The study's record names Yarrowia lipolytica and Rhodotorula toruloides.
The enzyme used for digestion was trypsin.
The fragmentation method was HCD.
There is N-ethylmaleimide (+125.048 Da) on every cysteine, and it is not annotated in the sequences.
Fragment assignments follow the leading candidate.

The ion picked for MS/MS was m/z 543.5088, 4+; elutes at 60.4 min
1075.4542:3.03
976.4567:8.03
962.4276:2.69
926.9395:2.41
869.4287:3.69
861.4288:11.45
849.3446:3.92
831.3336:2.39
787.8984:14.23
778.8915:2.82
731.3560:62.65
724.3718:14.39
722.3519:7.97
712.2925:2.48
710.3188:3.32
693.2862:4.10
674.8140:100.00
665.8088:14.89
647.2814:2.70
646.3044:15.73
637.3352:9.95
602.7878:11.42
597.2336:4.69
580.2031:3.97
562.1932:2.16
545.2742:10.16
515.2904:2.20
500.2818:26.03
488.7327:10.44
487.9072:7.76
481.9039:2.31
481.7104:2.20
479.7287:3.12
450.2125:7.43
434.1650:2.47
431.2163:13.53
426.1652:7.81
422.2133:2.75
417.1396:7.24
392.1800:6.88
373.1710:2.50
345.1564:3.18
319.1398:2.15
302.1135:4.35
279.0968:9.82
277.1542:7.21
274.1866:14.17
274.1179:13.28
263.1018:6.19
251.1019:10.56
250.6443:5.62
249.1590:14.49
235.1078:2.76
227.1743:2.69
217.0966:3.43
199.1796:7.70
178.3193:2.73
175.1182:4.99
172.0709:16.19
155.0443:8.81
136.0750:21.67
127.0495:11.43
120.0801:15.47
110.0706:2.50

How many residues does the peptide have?
Its length is 19 residues.

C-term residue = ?
It is arginine (R).

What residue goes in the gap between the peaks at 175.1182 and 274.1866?
Subtraction gives 99.0684, which matches the residue mass of valine (V) (99.0684).

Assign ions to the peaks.
175.1182 (y1 +R), 274.1866 (y2 +V), 500.2818 (y4 +PE), 250.6443 (y4(2+)), 637.3352 (y5 +H), 724.3718 (y6 +S), 861.4288 (y7 +H), 431.2163 (y7(2+)), 976.4567 (y8 +D), 488.7327 (y8(2+)), 545.2742 (y9(2+) +I), 602.7878 (y10(2+) +D), 646.3044 (y11(2+) +S), 674.8140 (y12(2+) +G), 450.2125 (y12(3+)), 731.3560 (y13(2+) +L), 487.9072 (y13(3+)), 787.8984 (y14(2+) +L), 869.4287 (y15(2+) +Y), 926.9395 (y16(2+) +D), 172.0709 (b2 +GN), 319.1398 (b3 +F), 434.1650 (b4 +D), 597.2336 (b5 +Y), 710.3188 (b6 +L), 422.2133 (y7-H2O(2+)), 479.7287 (y8-H2O(2+)), 665.8088 (y12-H2O(2+)), 722.3519 (y13-H2O(2+)), 778.8915 (y14-H2O(2+)), 155.0443 (b2-NH3), 302.1135 (b3-NH3), 417.1396 (b4-NH3), 580.2031 (b5-NH3), 693.2862 (b6-NH3), 199.1796 (internal LL-CO), 227.1743 (internal LL), 235.1078 (internal FD-CO), 249.1590 (internal YL-CO), 251.1019 (internal DY-CO), 263.1018 (internal FD), 277.1542 (internal YL), 279.0968 (internal DY), 373.1710 (internal LGSD), 392.1800 (internal DYL), 426.1652 (internal FDY), 110.0706 (imm H), 120.0801 (imm F), 136.0750 (imm Y)

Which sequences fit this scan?
GNFDYLLGSDIDHSHPEVR
Assignment confidence: 99%

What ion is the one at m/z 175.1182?
The peak at m/z 175.1182 comes from y1, that is, the last residue (R), charge 1+.